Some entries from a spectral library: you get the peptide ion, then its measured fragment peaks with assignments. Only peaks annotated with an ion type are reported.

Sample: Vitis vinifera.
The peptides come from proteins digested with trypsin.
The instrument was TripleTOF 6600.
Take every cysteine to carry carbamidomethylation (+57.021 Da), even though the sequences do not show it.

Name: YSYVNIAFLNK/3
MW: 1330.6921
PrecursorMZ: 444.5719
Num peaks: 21
120.080 420 immonium F
129.104 213 y1-H2O
136.076 392 immonium Y
191.116 163 int. AF-CO
219.117 92 int. AF
223.111 57 a2
244.126 57 y2-NH3
251.100 112 b2
261.155 660 y2
332.199 57 int. IAF
350.170 57 int. SYV
374.241 304 y3
377.178 75 int. YVN
396.150 257 b3-H2O
414.169 161 b3
513.232 107 b4
521.309 999 y4
592.347 671 y5
609.265 75 b5-H2O
627.281 252 b5
740.370 134 b6
ID confidence: 99%